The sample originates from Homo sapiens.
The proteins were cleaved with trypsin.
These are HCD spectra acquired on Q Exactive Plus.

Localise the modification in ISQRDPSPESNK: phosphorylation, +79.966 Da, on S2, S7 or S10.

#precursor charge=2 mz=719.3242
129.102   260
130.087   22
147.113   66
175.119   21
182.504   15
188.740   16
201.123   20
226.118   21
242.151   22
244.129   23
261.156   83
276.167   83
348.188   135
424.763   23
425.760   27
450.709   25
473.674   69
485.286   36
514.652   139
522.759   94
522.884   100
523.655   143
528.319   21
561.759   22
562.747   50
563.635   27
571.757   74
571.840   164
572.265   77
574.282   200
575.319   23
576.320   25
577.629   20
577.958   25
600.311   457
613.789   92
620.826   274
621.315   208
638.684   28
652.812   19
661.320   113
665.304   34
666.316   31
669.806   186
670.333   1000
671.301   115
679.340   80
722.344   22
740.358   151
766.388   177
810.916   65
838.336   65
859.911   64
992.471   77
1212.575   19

S7 carries the modification: ISQRDPS[Phospho]PESNK. Compatible with y3 at 348.188 and y5 at 574.282: S7. Not compatible: S10. Ion(s) b4 at 485.286, b5 at 600.311 and y7 at 838.336: match for S7, no match for S2.

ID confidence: very high, 99%
Fragment ions:
y1 147.113
y2 261.156
y3 348.188
y5 574.282
y7 838.336
b2 201.123
b4 485.286
b5 600.311
y1-18 129.102
y1-17 130.087
y2-17 244.129
y7-98 740.358
y11-98^2 613.789
b7-98 766.388
b9-98 992.471
prec-98^2 670.333